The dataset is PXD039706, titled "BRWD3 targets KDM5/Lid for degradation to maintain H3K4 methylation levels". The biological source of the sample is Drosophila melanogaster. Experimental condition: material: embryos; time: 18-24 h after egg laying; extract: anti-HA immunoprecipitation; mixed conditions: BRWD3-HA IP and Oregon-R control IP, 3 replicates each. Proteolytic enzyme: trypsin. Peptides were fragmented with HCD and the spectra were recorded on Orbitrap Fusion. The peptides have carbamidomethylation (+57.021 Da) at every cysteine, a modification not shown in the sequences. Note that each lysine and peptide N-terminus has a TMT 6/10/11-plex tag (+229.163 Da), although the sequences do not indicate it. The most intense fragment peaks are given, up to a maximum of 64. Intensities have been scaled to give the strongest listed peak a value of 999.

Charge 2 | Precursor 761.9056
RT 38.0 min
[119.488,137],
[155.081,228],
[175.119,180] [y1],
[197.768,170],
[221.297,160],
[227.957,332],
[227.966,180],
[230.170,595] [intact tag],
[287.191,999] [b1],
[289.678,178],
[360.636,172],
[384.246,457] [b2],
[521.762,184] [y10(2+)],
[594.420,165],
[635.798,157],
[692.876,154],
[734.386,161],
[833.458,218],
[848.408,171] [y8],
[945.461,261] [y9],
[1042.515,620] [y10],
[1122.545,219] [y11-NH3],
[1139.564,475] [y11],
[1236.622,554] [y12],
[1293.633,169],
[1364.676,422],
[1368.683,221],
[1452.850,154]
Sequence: GPPPPPTASESTR - near certain
Modified residues: only the fixed ones
Formula: C63[13C]4H108N17[15N]O22
Error: -1.6 ppm
Matched intensity: 58%
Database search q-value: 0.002
Precursor neutral mass: 1521.797 Da
Order taken from the database: P6-T12